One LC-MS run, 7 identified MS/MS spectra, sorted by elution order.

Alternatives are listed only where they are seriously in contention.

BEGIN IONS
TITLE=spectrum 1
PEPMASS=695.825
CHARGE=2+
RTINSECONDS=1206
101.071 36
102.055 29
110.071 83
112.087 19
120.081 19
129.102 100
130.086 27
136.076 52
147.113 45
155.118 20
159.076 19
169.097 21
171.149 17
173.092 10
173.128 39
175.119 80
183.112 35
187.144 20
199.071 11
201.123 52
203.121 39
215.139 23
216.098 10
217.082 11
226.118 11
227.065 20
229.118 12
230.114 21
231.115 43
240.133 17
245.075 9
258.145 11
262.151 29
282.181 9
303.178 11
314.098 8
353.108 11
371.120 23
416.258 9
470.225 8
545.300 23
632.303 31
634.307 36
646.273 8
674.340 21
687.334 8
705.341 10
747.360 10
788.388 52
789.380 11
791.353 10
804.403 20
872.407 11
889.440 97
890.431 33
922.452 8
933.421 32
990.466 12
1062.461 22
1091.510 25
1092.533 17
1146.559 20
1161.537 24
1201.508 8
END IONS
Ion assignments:
y1 +R	175.119
y2 +Q	303.178
y3 +L	416.258
y4 +E	545.300
y5 +E	674.340
y6 +N	788.388
y7 +T	889.440
y10 +SGL	1146.559
b2 +ED	245.075
y7-NH3	872.407
b2-H2O	227.065
b3-H2O	314.098
b4-H2O	371.120
a1	102.055
a2	217.082
internal SGL-H2O	240.133
internal SGL	258.145
imm(Q)	101.071
imm(R-NH3)	112.087
Leading candidate: EDSGLTNEELQR
Assignment confidence: 0.99
Could also be: n/a
Monoisotopic mass: 1389.6372 Da
Backbone bonds with an ion: 8 of 11

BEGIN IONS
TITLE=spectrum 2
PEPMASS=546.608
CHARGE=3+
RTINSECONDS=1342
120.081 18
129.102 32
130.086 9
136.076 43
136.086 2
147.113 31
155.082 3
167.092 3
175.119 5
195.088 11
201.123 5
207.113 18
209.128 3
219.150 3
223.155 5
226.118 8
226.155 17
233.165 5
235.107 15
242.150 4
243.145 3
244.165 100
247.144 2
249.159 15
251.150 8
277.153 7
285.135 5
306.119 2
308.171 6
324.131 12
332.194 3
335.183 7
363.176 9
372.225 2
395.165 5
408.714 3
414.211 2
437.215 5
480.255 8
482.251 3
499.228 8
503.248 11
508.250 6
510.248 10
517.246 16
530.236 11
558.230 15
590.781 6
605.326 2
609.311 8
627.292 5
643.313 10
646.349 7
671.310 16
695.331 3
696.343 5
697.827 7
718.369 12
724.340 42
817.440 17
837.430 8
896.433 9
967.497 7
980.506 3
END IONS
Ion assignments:
y1 +K	147.113
y2 +P	244.165
y5 +FVD	605.326
y9	967.497
b2 +YA	235.107
b5 +EGH	558.230
b6 +I	671.310
b9 +PGA	896.433
b10 2+ +H	517.246
b11 2+ +F	590.781
b13 2+ +VD	697.827
y1-H2O	129.102
y1-NH3	130.086
y2-H2O	226.155
a2	207.113
a5	530.236
internal PG	155.082
internal GH-CO	167.092
internal GH	195.088
internal FV-CO	219.150
internal HI-CO	223.155
internal PGA	226.118
internal FV	247.144
internal HI	251.150
internal HF	285.135
internal EGH-H2O	306.119
internal GHI	308.171
internal EGH	324.131
internal PGAH	363.176
internal AEGH	395.165
internal EGHI	437.215
internal HFVD	499.228
internal PGAHF	510.248
internal PGAHFV	609.311
imm(F)	120.081
imm(Y)	136.076
Leading candidate: YAEGHIPGAHFVDPK
Assignment confidence: 0.99
Could also be: n/a
Monoisotopic mass: 1636.7998 Da
Backbone bonds with an ion: 8 of 14

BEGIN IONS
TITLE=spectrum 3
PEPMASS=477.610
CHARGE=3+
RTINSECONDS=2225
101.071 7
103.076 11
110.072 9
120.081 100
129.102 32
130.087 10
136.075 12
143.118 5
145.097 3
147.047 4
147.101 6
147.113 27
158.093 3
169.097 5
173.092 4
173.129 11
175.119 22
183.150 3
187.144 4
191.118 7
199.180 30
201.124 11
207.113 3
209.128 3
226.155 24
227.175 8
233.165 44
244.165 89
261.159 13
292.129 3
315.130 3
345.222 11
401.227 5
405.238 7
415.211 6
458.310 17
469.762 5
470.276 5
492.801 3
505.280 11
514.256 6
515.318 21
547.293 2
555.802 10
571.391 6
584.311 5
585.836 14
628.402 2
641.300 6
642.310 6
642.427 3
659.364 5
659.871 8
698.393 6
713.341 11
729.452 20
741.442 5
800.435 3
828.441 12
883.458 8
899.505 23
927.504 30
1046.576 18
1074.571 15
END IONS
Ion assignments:
y1 +K	147.113
y2 +P	244.165
y8 2+	492.801
y10 2+ +AD	585.836
y11 2+ +F	659.364
b2 +LF	261.159
y1-H2O	129.102
y1-NH3	130.087
y2-H2O	226.155
a2	233.165
internal ADQ	315.130
internal RPF	401.227
imm(Q)	101.071
imm(F)	120.081
Leading candidate: LFADQIRPFVPK
Assignment confidence: 0.90
Could also be: n/a
Monoisotopic mass: 1429.8082 Da
Backbone bonds with an ion: 5 of 11

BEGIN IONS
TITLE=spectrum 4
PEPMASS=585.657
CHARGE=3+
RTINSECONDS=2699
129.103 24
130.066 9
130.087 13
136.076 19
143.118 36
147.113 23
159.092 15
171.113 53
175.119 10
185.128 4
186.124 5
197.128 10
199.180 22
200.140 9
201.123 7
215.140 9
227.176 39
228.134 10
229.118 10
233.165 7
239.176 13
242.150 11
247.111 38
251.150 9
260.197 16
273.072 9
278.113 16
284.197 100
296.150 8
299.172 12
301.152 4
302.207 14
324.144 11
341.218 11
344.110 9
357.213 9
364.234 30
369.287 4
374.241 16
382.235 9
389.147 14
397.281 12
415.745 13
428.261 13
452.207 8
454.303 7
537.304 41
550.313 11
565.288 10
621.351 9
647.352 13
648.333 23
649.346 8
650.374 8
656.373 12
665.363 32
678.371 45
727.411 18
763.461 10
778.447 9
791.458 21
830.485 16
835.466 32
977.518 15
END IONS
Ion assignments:
y1 +K	147.113
y2 +L	260.197
y3 +N	374.241
y4 +Y	537.304
y5 +Q	665.363
y6 +L	778.447
y7 +G	835.466
b2 +LL	227.176
b3 +H	364.234
b4 +W	550.313
b5 +A	621.351
b6 +G	678.371
b7 +L	791.458
b9 +EG	977.518
y1-H2O	129.103
y1-NH3	130.087
y3-NH3	357.213
y5-NH3	648.333
a2	199.180
a6	650.374
a7	763.461
internal GL-CO	143.118
internal GL	171.113
internal NL-CO	200.140
internal NL	228.134
internal LQ	242.150
internal LH	251.150
internal YN	278.113
internal HW-CO	296.150
internal GLQ	299.172
internal HW	324.144
internal HWAG	452.207
imm(Y)	136.076
imm(W)	159.092
Leading candidate: LLHWAGLEGLQYNLK
Assignment confidence: 0.99
Could also be: n/a
Monoisotopic mass: 1753.9515 Da
Backbone bonds with an ion: 13 of 14

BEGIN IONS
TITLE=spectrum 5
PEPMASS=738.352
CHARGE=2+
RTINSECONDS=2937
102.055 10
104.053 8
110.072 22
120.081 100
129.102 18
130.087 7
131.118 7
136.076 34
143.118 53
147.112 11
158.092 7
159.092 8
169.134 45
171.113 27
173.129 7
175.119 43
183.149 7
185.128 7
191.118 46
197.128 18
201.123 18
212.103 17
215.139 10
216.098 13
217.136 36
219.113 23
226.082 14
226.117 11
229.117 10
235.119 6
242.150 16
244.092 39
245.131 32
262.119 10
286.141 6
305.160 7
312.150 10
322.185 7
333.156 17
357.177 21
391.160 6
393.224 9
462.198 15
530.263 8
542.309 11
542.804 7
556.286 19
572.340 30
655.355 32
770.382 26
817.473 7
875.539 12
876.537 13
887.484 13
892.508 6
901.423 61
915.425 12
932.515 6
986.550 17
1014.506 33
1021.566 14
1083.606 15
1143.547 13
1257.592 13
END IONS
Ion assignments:
y1 +R	175.119
y2 +F	322.185
y3 +A	393.224
y4 +Y	556.286
y5 +V	655.355
y6 +D	770.382
y7 +M	901.423
y8 +I	1014.506
y9 +E	1143.547
y10 +N	1257.592
b2 +AF	219.113
b3 +N	333.156
b4 +E	462.198
y1-NH3	158.092
a2	191.118
a3	305.160
internal NE-CO	216.098
internal IM-CO	217.136
internal NE-H2O	226.082
internal NE	244.092
internal IM	245.131
internal FN	262.119
internal NEI	357.177
internal FNE	391.160
imm(E)	102.055
imm(M)	104.053
imm(F)	120.081
imm(Y)	136.076
Leading candidate: AFNEIMDVYAFR
Assignment confidence: 0.99
Could also be: n/a
Monoisotopic mass: 1474.6915 Da
Backbone bonds with an ion: 10 of 11

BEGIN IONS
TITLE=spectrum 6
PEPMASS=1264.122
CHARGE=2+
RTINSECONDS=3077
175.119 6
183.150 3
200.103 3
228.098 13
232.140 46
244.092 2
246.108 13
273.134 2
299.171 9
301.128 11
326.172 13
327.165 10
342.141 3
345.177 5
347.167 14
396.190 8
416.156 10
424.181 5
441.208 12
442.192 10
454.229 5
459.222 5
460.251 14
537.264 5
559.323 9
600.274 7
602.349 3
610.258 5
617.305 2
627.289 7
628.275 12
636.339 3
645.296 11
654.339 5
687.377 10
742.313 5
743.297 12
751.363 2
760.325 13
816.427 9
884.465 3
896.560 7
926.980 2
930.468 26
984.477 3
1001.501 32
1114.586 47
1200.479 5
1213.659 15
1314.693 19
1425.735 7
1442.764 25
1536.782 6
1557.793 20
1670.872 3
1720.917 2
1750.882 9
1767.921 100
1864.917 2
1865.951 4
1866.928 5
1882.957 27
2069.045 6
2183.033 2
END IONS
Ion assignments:
y1 +R	175.119
y2 +G	232.140
y3 +D	347.167
y4 +I	460.251
y5 +V	559.323
y6 +Q	687.377
y7 +E	816.427
y8 +N	930.468
y9 +A	1001.501
y10 +L	1114.586
y11 +V	1213.659
y12 +T	1314.693
y13 +Q	1442.764
y14 +D	1557.793
y15 +I	1670.872
y16 +P	1767.921
y16 2+	884.465
y17 +D	1882.957
y18 +W	2069.045
b3 +SGT	246.108
b4 +V	345.177
b5 +N	459.222
b6 +W	645.296
b7 +D	760.325
y9-NH3	984.477
y13-NH3	1425.735
y16-NH3	1750.882
b3-H2O	228.098
b4-H2O	327.165
b5-H2O	441.208
b5-NH3	442.192
b6-H2O	627.289
b6-NH3	628.275
b7-H2O	742.313
b7-NH3	743.297
a6	617.305
internal DQ	244.092
internal NW-CO	273.134
internal LAN	299.171
internal NW	301.128
internal DPI	326.172
internal NWD	416.156
internal PIDQ	454.229
Leading candidate: SGTVNWDPIDQTVLANEQVIDGR
Assignment confidence: 0.99
Could also be: n/a
Monoisotopic mass: 2526.2350 Da
Backbone bonds with an ion: 20 of 22

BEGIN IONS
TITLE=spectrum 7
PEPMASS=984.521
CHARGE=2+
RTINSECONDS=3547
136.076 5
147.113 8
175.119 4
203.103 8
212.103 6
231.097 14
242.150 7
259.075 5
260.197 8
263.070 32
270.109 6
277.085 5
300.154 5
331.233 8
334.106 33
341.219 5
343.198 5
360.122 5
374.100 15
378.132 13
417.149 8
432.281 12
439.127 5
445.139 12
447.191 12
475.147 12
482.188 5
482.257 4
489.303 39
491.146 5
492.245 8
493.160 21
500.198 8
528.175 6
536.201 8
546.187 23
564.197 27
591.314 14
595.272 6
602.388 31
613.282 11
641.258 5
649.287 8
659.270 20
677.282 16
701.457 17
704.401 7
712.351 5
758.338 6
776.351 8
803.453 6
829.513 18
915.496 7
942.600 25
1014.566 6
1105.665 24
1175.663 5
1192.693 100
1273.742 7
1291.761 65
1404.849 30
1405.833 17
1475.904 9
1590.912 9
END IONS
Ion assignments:
y1 +K	147.113
y2 +I	260.197
y3 +A	331.233
y4 +T	432.281
y5 +G	489.303
y6 +L	602.388
y7 +V	701.457
y8 +Q	829.513
y9 +L	942.600
y10 +Y	1105.665
y11 +S	1192.693
y12 +V	1291.761
y13 +L	1404.849
y15 +DA	1590.912
b2 +TE	231.097
b3 +M[+15.9949]	378.132
b4 +D	493.160
b5 +A	564.197
b6 +L	677.282
b7 +V	776.351
y11-NH3	1175.663
y12-H2O	1273.742
b3-H2O	360.122
b4-H2O	475.147
b5-CH4SO	500.198
b5-H2O	546.187
b6-CH4SO	613.282
b6-H2O	659.270
b7-CH4SO	712.351
b7-H2O	758.338
a2	203.103
a5	536.201
a6	649.287
internal LQ	242.150
internal EM[+15.9949]-H2O	259.075
internal M[+15.9949]D	263.070
internal EM[+15.9949]	277.085
internal DAL	300.154
internal M[+15.9949]DA	334.106
internal LQV	341.219
internal LGTA	343.198
internal M[+15.9949]DAL	447.191
internal SYLQ	492.245
imm(Y)	136.076
Leading candidate: TEM[+15.9949]DALVSYLQVLGTAIK
Assignment confidence: 0.99
Could also be: n/a
Monoisotopic mass: 1967.0285 Da
Backbone bonds with an ion: 16 of 17

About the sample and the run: Proteins were proteolysed with trypsin. The measurements were made on Q Exactive.